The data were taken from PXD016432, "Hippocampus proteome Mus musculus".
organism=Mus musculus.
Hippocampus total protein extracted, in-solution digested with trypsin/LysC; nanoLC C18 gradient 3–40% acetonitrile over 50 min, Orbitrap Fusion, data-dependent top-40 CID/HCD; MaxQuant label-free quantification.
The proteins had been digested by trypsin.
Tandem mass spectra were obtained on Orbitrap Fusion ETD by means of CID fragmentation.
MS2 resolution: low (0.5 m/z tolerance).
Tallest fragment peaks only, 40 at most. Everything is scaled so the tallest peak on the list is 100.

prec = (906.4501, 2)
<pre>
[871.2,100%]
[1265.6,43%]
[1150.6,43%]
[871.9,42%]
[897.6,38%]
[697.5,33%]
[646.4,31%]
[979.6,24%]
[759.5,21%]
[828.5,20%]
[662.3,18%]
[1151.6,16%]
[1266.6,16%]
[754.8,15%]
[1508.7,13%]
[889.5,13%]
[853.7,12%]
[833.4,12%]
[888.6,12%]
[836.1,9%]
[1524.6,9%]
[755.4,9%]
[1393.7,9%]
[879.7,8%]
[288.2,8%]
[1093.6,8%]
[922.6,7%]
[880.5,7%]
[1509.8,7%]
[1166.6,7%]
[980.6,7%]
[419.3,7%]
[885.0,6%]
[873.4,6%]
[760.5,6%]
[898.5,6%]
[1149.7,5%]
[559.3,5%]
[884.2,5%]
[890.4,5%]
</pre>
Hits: {"STLDFIRFEGEVENR": "90%"}
Modifications: none
Calculated monoisotopic mass: 1810.8850 Da
Precursor error: +0.4 ppm
Cleavages seen: 2 of 14
Source protein: A-kinase anchoring protein 17A (Akap17a, A0AAA9WW07)
Position in protein: 74-88
Order not fixed by the main ion series: S1-R7, F8-G10, E11-R15
Identified fragments:
559.3 y9-H2O++
646.4 y5
833.4 b7
897.6 p-H2O++
979.6 y8
1149.7 b10-NH3
1166.6 b10